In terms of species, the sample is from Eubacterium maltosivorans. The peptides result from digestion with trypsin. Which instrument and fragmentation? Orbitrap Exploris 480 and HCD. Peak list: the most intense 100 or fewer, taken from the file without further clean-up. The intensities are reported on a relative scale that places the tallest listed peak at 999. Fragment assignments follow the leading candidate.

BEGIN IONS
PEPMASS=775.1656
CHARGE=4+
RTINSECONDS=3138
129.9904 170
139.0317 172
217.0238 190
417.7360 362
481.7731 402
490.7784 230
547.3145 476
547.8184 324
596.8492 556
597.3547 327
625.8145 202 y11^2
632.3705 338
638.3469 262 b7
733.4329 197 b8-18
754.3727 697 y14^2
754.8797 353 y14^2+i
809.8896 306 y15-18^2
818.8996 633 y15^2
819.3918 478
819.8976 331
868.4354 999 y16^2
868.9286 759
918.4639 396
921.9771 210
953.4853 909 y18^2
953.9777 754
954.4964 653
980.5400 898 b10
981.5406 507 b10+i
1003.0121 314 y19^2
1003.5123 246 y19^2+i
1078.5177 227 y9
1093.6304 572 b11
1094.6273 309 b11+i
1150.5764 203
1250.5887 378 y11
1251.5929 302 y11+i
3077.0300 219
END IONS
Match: VPVPTGSLTQLVAVVEGTVTADQVNEAM[Oxidation]KK (0.80); alternatively PVVPTGSLTQLVAVVEGTVTADQVNEAM[Oxidation]KK (0.10)